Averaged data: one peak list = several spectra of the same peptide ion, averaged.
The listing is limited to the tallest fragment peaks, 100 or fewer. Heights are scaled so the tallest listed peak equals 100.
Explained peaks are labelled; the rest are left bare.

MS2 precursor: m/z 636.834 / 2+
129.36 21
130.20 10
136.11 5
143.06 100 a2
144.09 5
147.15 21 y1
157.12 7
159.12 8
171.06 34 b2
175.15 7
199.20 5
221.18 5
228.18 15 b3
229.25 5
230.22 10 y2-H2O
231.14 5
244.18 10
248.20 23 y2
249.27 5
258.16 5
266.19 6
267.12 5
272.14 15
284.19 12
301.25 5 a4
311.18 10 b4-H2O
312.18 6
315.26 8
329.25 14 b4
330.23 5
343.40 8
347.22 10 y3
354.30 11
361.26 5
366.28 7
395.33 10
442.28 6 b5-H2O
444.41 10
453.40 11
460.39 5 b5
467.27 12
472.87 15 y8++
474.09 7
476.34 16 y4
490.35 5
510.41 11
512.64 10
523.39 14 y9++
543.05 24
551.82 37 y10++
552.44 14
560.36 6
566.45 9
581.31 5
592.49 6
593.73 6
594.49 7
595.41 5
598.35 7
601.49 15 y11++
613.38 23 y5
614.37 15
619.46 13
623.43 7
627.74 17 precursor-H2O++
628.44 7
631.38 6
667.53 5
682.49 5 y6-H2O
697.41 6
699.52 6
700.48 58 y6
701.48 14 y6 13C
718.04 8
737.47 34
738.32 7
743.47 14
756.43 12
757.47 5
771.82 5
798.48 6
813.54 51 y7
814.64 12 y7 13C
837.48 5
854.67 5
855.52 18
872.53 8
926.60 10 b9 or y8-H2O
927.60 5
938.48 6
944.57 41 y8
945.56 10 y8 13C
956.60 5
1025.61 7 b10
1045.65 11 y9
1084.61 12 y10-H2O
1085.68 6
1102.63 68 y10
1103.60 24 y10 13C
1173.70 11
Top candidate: AVGTMLSHEVTK
Chance of being right: 99%
Modified residues: none; Elemental formula: C54H93N15O18S; Monoisotopic mass: 1271.6544 Da; Bond coverage: 11 of 11

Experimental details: Organism of origin: Zea mays. Which fragmentation method? HCD. Low-resolution MS/MS; allow 0.5 m/z on fragment masses.